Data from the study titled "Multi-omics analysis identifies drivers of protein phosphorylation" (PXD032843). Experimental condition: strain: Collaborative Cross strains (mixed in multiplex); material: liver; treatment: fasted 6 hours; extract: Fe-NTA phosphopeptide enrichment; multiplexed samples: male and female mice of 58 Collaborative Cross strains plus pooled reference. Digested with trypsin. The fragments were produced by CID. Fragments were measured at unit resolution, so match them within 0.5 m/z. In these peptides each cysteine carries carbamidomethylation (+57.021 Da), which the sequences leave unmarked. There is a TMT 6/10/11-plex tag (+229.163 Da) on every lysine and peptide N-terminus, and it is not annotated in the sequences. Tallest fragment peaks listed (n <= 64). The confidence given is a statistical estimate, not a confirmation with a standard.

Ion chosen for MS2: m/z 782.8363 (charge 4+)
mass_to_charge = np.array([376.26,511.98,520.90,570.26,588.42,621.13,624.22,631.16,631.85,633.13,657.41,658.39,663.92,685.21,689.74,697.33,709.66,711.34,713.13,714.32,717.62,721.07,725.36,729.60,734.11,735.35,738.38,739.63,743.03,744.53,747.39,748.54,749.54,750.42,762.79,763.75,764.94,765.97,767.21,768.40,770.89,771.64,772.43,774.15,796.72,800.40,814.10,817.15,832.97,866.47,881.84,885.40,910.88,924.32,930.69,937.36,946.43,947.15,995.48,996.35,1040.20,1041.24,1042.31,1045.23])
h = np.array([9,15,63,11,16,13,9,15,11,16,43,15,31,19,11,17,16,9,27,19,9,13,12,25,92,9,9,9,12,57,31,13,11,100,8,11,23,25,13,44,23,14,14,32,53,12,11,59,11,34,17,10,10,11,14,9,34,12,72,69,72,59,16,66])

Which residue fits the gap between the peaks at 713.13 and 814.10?
The gap amounts to 100.97; the matching residue is threonine (T) at residue mass 101.05.

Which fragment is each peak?
  995.48 b15^2
  1040.20 y9
  1045.23 b7 or b16^2
  1041.24 y9+i
  817.15 b13-H3PO4^2 or b12^2
  946.43 b15-H3PO4^2
  866.47 b13^2
  663.92 b15^3
  713.13 y6
  881.84 b14-H3PO4^2
  633.13 b3
  631.16 b9-H3PO4^2 or b15-H3PO4^3
  930.69 b14^2
  814.10 y7
  570.26 y10^2
  885.40 y16^2

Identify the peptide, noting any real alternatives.
EHHPEEGFS[+79.9663]GSEVEEVPETPCGSHR - very likely / EHHPEEGFSGS[+79.9663]EVEEVPETPCGSHR - long shot
The doubt is over which residue is modified.

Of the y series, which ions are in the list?
y6, y7, y9, y10 and y16.

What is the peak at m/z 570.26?
The peak at m/z 570.26 is assigned to y10^2, which represents the last 10 residues (VPETPCGSHR), charge 2+.

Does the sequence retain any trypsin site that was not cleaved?
None were missed.